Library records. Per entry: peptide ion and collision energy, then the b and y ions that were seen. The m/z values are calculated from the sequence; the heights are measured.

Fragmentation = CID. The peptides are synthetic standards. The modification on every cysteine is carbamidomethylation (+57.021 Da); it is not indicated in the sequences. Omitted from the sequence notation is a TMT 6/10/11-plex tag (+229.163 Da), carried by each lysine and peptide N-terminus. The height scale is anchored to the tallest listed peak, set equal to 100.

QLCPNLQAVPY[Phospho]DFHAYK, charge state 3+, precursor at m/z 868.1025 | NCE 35
358.229 7 b1
374.221 5 y4²⁺
376.276 45 y1
447.755 11 y5²⁺
471.313 11 b2
505.269 5 y6²⁺
539.339 25 y2
610.376 34 y3
626.784 7 y7²⁺
631.344 50 b3
724.844 27 y9²⁺
728.396 7 b4
747.435 20 y4
760.363 25 y10²⁺
824.392 16 y11²⁺
842.439 41 b5
894.503 16 y5
937.956 2 y13²⁺
955.523 23 b6
986.482 14 y14²⁺
996.966 16 b14²⁺
1009.530 9 y6
1032.484 14 b15²⁺
1066.497 7 y15²⁺
1083.582 14 b7
1114.016 18 b16²⁺
1123.039 5 y16²⁺
1154.619 36 b8
1252.560 16 y7
1253.687 100 b9
1349.613 82 y8
1350.740 43 b10
1448.681 9 y9
1519.718 2 y10
1708.797 2 b12

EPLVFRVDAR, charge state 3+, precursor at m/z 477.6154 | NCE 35
175.119 4 y1
230.629 3 y4²⁺
246.156 78 y2
359.213 9 b1
361.183 1 y3
456.266 2 b2
460.251 2 y4
486.297 6 b6²⁺
535.832 1 b7²⁺
536.817 4 y9²⁺
569.350 7 b3
593.345 100 b8²⁺
628.864 5 b9²⁺
668.418 6 b4
815.486 1 b5

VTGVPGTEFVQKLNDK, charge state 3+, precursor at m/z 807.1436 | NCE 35
329.239 9 b1
376.276 30 y1
430.286 6 b2
487.308 21 b3
491.303 3 y2
538.347 3 y5²⁺
586.376 41 b4
602.377 4 y6²⁺
605.346 8 y3
651.911 6 y7²⁺
683.429 1 b5
718.430 11 y4
725.445 16 y8²⁺
740.450 2 b6
789.966 3 y9²⁺
840.490 3 y10²⁺
841.498 2 b7
851.501 13 b12²⁺
869.001 2 y11²⁺
908.043 18 b13²⁺
917.527 100 y12²⁺
965.064 4 b14²⁺
967.062 5 y13²⁺
970.541 6 b8
995.572 12 y14²⁺
1022.578 71 b15²⁺
1046.096 41 y15²⁺
1075.688 6 y5
1117.609 6 b9
1203.746 4 y6
1216.677 2 b10
1302.815 2 y7
1344.736 2 b11
1449.883 1 y8
1679.973 2 y10
1834.047 2 y12

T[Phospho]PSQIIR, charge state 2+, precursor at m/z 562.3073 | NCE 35
175.119 6 y1
288.203 3 y2
401.287 6 y3
411.184 48 b1
529.346 15 y4
713.430 100 y6
723.328 4 b4
836.412 4 b5
949.496 7 b6

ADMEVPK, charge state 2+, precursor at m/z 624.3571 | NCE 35
301.207 9 b1
376.276 15 y1
416.234 60 b2
416.744 11 y5²⁺
473.328 100 y2
474.257 21 y6²⁺
547.275 13 b3
572.397 21 y3
676.317 60 b4
701.440 8 y4
775.386 57 b5
832.480 41 y5
872.439 1 b6
947.507 11 y6

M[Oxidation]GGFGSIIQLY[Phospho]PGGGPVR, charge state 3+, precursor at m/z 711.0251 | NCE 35
243.145 2 y5²⁺
320.182 4 y7²⁺
371.240 3 y3
377.206 7 b1
428.262 4 y4
434.227 3 b2
441.697 4 y8²⁺
485.283 19 y5
491.249 9 b3
498.239 15 y9²⁺
542.305 5 y6
562.268 24 y10²⁺
618.810 15 y11²⁺
638.317 16 b4
639.357 100 y7
675.352 90 y12²⁺
695.338 43 b5
718.869 4 y13²⁺
747.379 82 y14²⁺
782.370 10 b6
820.913 5 y15²⁺
849.424 2 y16²⁺
877.935 9 y17²⁺
882.387 34 y8
895.455 24 b7
995.471 13 y9
1008.539 32 b8
1123.530 4 y10
1136.597 16 b9
1236.614 1 y11
1249.681 3 b10
1492.711 2 b11
1493.751 1 y14

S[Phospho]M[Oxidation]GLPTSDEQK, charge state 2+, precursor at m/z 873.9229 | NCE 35
376.276 10 y1
397.169 8 b1
504.334 15 y2
544.204 1 b2
573.814 2 y8²⁺
601.225 6 b3
602.325 4 y9²⁺
633.377 54 y3
714.310 68 b4
748.404 7 y4
811.362 9 b5
835.436 34 y5
912.410 1 b6
936.484 3 y6
1033.536 100 y7
1114.469 22 b8
1146.620 6 y8
1203.642 10 y9
1243.511 4 b9
1350.677 9 y10
1371.570 4 b10

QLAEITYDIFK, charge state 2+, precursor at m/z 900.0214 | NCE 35
358.229 34 b1
376.276 28 y1
471.313 31 b2
523.344 30 y2
542.350 30 b3
636.428 100 y3
671.393 84 b4
751.455 30 y4
784.477 48 b5
885.524 21 b6
914.518 25 y5
1015.566 64 y6
1048.588 5 b7
1128.650 40 y7
1163.615 87 b8
1257.693 27 y8
1276.699 19 b9
1328.730 36 y9
1423.767 12 b10
1441.814 27 y10

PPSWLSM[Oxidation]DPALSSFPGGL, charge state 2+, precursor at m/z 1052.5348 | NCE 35
343.198 54 y4
490.266 11 y5
511.308 6 b3
577.298 7 y6
664.330 32 y7
697.387 10 b4
777.414 13 y8
810.471 43 b5
848.451 8 y9
897.503 14 b6
945.504 26 y10
1060.531 1 y11
1159.566 13 b8
1207.566 3 y12
1294.598 23 y13
1327.655 18 b10
1407.682 7 y14
1440.740 42 b11
1527.771 16 b12
1593.762 2 y15
1614.803 10 b13
1761.872 100 b14